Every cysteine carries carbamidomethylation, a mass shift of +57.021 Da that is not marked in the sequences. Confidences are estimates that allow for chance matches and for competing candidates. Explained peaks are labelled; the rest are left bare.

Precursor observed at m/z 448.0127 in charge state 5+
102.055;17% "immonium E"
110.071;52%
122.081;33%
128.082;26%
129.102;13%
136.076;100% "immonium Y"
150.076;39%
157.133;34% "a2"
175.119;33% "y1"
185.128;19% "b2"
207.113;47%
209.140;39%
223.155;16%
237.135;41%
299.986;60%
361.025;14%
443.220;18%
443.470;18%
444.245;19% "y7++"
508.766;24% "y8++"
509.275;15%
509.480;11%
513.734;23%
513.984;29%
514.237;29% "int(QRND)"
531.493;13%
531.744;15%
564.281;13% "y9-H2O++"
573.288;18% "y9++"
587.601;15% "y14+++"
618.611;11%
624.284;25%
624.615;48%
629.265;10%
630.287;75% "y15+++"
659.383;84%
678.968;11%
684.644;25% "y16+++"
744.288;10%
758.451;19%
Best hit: IAYQRNDDDEEEAARERR
Match probability: 0.90
Other candidates: none
Mods: none | Matched intensity: 36% | Species: Homo sapiens | Order not shown by the fragments: I1-A2, R5-D9, E12-R17

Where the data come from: Sample origin: Homo sapiens. Proteins were cut into peptides with trypsin. Note that fragmentation was by HCD.